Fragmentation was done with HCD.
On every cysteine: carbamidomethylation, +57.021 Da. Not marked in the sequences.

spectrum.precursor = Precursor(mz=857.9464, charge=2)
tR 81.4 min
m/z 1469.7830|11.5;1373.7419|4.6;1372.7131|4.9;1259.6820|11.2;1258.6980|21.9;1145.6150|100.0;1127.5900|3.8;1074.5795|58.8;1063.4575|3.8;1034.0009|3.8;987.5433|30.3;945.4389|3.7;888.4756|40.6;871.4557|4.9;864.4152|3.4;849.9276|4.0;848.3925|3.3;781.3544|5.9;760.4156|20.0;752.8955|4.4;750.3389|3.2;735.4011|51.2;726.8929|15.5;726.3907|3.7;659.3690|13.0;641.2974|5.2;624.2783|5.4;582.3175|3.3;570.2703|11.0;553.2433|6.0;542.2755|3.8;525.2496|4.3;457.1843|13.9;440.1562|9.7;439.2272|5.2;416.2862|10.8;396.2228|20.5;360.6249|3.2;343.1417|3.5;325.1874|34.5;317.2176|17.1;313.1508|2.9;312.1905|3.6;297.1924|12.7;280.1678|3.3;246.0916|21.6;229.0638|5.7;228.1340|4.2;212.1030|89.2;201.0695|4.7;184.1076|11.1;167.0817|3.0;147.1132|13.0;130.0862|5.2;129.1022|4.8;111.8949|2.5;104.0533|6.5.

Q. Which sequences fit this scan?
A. MNPNIASVQTNEVGLK (confidence 99%)

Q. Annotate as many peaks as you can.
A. {"1145.6150": "y11", "212.1030": "internal NP", "1074.5795": "y10", "735.4011": "y14^2", "888.4756": "y8", "325.1874": "internal PNI", "987.5433": "y9", "1258.6980": "y12", "246.0916": "b2", "396.2228": "internal PNIA", "760.4156": "y7", "317.2176": "y3", "726.8929": "y14-NH3^2", "457.1843": "b4", "147.1132": "y1", "659.3690": "y6", "1469.7830": "y14", "184.1076": "internal NP-CO", "570.2703": "b5", "416.2862": "y4", "440.1562": "b4-NH3", "104.0533": "imm. M", "553.2433": "b5-NH3", "229.0638": "b2-NH3", "624.2783": "b6-NH3", "130.0862": "y1-NH3", "439.2272": "internal NPNI", "641.2974": "b6", "871.4557": "y8-NH3", "129.1022": "y1-H2O", "228.1340": "internal NI", "1127.5900": "y11-H2O", "542.2755": "a5", "726.3907": "y14-H2O^2", "343.1417": "b3"}

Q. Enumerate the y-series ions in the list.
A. y1, y3, y4, y6, y7, y8, y9, y10, y11, y12 and y14.

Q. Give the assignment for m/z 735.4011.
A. That's y14^2 at m/z 735.4011, in other words the last 14 residues (PNIASVQTNEVGLK), charge 2+.

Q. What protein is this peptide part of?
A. Carbamoyl-phosphate synthase [ammonia], mitochondrial (CPS1, P31327), residues 462 to 477.

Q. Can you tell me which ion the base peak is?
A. The annotation at m/z 1145.6150 is y11, which stands for the last 11 residues (ASVQTNEVGLK), charge 1+.